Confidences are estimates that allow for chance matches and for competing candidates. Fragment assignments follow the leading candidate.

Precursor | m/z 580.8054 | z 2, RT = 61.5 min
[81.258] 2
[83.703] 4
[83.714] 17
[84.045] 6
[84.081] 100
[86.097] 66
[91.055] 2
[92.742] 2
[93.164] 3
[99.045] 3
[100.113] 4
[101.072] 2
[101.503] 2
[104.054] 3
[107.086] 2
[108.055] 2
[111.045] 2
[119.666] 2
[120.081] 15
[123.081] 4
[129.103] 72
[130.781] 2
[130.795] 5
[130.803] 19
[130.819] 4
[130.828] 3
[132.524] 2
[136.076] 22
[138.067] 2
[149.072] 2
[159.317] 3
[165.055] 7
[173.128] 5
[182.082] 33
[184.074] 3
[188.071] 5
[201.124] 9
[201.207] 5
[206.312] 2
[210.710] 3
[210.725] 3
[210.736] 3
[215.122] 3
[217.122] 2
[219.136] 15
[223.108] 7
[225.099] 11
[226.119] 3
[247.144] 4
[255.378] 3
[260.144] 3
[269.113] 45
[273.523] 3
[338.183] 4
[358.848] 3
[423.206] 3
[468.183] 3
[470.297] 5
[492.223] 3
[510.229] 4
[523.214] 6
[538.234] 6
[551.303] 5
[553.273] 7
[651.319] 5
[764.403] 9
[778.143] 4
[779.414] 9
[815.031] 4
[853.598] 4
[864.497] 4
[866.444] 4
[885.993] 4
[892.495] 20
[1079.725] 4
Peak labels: 182.082: y1, 269.113: y2, 423.206: b3, 551.303: b4, 779.414: b6, 892.495: b7, 864.497: a7, 470.297: int. KDLI, 538.234: int. YMKD, 84.081: immonium K-NH3, 86.097: immonium L/I, 104.054: immonium M, 136.076: immonium Y
Suggested sequence: KYMKDLISY, very strong
Mods: none | Molecular formula: C54H85N11O15S | Calculated mass: 1159.5947 Da | Error: +1.3 ppm | Bond coverage: 5 of 8 | Species: Homo sapiens | Neutral mass: 1159.596 Da | Residues the ladder does not order: K1-M3, D5-L6

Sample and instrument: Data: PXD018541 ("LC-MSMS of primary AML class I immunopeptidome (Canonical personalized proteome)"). In terms of species, the sample is from Homo sapiens. Recorded for this sample: material: leukemic blasts; clinical group: acute myeloid leukemia; extract: MHC class I peptides. No enzymatic digestion preceded the measurement of these peptides. The instrument in this experiment was Q Exactive HF.